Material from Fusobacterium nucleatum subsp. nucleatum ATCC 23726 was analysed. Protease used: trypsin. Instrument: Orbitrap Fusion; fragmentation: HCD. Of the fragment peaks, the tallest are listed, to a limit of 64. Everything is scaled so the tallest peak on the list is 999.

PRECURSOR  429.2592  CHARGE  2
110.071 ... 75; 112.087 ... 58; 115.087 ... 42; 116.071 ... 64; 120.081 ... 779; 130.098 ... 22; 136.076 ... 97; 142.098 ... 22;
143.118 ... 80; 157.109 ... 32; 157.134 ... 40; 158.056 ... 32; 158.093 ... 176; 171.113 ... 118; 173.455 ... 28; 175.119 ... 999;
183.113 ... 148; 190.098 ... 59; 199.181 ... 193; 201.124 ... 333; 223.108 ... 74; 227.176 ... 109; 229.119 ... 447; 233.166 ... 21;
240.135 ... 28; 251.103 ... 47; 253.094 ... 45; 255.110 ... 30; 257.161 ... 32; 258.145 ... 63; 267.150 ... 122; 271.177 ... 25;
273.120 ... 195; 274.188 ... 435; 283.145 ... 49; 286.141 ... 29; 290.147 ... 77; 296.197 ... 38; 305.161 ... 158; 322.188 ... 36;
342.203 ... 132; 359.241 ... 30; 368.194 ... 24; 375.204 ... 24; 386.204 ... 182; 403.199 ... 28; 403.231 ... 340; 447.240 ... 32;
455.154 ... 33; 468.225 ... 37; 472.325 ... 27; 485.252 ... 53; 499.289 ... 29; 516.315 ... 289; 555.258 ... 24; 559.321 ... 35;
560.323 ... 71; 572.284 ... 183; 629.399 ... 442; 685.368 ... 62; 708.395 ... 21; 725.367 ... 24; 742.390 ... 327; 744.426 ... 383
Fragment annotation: y1 = 175.119, y2 = 290.147, y3 = 403.231, y4 = 516.315, y5 = 629.399, y6 = 744.426, b2 = 229.119, b3 = 342.203, y1-H2O = 157.109, y1-NH3 = 158.093, y2-NH3 = 273.120, y3-NH3 = 386.204, y4-NH3 = 499.289, a2 = 201.124, int(LI-CO) = 199.181, int(LI) = 227.176, immonium R-NH3 = 112.087
Proposed peptide: IDLILDR 99%
Modified residues: none
Calculated mass: 856.5018 Da
Explained intensity: 53%
Protein: Trigger factor (tig, Q8R5Z2)
Residues: 356-362
Species: Fusobacterium nucleatum
Measured neutral mass: 856.504 Da
Residues the ladder does not order: none